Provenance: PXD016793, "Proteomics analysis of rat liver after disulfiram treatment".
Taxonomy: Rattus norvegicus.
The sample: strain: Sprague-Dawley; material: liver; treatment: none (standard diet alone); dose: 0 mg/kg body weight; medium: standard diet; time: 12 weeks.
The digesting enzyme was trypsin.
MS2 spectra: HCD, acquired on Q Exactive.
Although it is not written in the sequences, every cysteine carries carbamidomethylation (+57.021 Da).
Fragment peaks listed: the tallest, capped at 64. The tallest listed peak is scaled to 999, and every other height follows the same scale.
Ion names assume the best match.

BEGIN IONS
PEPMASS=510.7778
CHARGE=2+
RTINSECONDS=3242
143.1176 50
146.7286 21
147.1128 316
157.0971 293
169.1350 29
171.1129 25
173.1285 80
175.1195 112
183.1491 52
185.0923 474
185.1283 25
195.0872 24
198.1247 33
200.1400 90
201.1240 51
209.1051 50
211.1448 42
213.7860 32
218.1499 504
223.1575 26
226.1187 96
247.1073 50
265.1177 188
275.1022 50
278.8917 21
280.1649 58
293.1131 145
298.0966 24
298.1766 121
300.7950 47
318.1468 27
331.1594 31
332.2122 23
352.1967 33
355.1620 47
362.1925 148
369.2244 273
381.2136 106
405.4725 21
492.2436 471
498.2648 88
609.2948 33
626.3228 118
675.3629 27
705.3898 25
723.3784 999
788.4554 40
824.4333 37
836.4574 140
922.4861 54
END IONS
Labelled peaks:
175.12 → y1
369.22 → y3
498.26 → y4
626.32 → y5
723.38 → y6
362.19 → y6(2+)
836.46 → y7
185.09 → b2
298.18 → b3
352.20 → y3-NH3
609.29 → y5-NH3
280.16 → b3-H2O
157.10 → a2
183.15 → internal-PL-CO
198.12 → internal-PQ-CO
211.14 → internal-PL
226.12 → internal-PQ
355.16 → internal-PQE
Rank 1: SPLPQEPPR (near certain)
PTMs: none
Chemical formula: C45H73N13O14
Calculated mass: 1019.5400 Da
Cleavages seen: 6 of 8
Observed mass: 1019.541 Da
Residues the ladder does not order: S1-P2